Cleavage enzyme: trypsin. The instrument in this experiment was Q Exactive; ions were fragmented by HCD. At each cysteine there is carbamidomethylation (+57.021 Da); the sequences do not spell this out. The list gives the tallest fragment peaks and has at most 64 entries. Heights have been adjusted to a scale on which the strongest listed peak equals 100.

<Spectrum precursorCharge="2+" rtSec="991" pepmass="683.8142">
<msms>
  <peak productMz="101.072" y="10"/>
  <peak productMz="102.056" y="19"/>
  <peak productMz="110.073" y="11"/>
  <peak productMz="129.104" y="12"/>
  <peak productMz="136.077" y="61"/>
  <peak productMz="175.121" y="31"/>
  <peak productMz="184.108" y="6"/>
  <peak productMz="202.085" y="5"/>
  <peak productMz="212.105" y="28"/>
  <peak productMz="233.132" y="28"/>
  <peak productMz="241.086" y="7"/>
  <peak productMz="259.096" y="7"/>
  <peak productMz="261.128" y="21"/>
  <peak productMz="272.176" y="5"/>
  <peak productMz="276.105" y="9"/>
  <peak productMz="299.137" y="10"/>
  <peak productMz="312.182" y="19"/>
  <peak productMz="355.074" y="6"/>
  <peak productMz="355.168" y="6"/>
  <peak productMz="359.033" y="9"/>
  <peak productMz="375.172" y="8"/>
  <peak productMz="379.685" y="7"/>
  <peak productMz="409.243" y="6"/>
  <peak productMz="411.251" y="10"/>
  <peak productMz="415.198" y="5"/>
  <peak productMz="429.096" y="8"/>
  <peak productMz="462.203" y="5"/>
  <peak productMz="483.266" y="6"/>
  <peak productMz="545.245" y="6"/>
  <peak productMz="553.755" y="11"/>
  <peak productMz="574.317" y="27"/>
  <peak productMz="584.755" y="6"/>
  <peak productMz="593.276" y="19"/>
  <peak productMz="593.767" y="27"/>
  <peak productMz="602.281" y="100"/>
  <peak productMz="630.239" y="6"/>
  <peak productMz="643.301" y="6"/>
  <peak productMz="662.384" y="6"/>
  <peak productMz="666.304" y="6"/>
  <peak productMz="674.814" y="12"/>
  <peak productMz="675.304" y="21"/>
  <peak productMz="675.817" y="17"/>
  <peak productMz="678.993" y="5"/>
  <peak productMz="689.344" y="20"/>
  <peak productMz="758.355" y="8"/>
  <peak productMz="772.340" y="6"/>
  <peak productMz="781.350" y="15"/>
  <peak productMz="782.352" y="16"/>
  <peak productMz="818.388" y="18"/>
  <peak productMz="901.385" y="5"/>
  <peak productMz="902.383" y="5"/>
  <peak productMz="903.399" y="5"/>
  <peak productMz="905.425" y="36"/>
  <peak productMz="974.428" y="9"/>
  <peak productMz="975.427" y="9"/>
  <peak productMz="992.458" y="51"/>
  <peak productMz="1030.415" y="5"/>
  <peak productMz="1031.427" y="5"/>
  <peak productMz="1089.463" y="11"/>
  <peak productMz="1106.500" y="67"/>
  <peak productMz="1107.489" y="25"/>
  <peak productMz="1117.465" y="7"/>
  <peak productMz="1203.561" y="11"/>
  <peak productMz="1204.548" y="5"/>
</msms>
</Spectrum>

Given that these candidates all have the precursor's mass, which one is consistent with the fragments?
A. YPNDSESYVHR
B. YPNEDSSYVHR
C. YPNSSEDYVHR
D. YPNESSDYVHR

Answer: C, YPNSSEDYVHR. A count of matched b and y ions gives 11 for A, 11 for B, 15 for C and 12 for D.

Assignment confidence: 99%
Peak labels:
| m/z | ion |
|---|---|
| 102.06 | imm(E) |
| 110.07 | imm(H) |
| 136.08 | imm(Y) |
| 175.12 | y1 |
| 202.09 | NS internal |
| 212.11 | PN internal |
| 233.13 | a2 |
| 261.13 | b2 |
| 299.14 | PNS internal |
| 312.18 | y2 |
| 375.17 | b3 |
| 411.25 | y3 |
| 462.20 | b4 |
| 545.25 | y9-NH3²⁺ |
| 553.76 | y9²⁺ |
| 574.32 | y4 |
| 593.28 | y10-H2O²⁺ |
| 593.77 | y10-NH3²⁺ |
| 602.28 | y10²⁺ |
| 674.81 | precursor-H2O²⁺ |
| 675.30 | precursor-NH3²⁺ |
| 689.34 | y5 |
| 818.39 | y6 |
| 905.43 | y7 |
| 975.43 | y8-NH3 |
| 992.46 | y8 |
| 1089.46 | y9-NH3 |
| 1106.50 | y9 |
| 1203.56 | y10 |